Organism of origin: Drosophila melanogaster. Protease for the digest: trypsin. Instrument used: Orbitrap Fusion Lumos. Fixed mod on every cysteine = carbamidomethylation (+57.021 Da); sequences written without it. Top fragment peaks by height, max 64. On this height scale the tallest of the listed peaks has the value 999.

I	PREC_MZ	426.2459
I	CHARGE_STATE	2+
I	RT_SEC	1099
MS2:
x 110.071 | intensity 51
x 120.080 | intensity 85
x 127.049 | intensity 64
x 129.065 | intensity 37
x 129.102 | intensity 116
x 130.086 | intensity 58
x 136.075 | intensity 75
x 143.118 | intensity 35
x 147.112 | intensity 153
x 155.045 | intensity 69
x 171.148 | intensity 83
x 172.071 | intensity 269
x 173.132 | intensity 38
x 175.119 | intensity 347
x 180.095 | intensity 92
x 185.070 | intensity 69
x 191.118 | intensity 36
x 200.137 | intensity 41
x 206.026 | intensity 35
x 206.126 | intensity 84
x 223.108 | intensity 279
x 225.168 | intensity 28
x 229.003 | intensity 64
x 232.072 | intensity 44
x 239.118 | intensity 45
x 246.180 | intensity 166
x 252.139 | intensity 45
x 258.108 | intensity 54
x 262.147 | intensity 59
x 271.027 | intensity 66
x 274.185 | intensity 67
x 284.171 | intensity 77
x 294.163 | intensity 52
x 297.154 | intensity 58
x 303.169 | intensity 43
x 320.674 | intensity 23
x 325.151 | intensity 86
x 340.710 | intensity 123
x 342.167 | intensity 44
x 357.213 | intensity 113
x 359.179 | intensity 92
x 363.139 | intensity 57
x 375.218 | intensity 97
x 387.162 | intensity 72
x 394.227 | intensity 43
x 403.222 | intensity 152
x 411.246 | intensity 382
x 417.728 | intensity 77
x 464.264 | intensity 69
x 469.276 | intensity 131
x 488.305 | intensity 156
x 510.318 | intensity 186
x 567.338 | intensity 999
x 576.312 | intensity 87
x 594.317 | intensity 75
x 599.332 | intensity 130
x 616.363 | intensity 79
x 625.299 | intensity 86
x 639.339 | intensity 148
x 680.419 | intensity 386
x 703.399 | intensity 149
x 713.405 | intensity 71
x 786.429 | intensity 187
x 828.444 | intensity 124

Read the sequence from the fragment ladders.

Precursor at m/z 426.2459 and 2+, hence neutral mass 850.477 Da.

Take water plus a proton (19.018) as the start and read the y series from the C-terminus:
y1 175.119: +156.101 = R
y2 274.185: +99.066 = V
y3 411.246: +137.061 = H
y4 510.318: +99.072 = V
y5 567.338: +57.020 = G
y6 680.419: +113.081 = L/I
End of the y ladder to MH+: 171.07 = perhaps G + N (order unknown)

These singly charged ions give only part of the sequence: {171.07}LGVHVR. L = Leu or Ile.

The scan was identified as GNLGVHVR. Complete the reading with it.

- GN: calculated 171.064, observed 171.07
The whole peptide comes to 850.477 Da, against 850.477 measured.

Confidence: 99%
Peak labels:
- 110.07: immonium H
- 155.05: b2-NH3
- 172.07: b2
- 175.12: y1
- 274.19: y2
- 284.17: y5²⁺
- 325.15: b4-NH3
- 340.71: y6²⁺
- 411.25: y3
- 417.73: prec-NH3²⁺
- 510.32: y4
- 567.34: y5
- 680.42: y6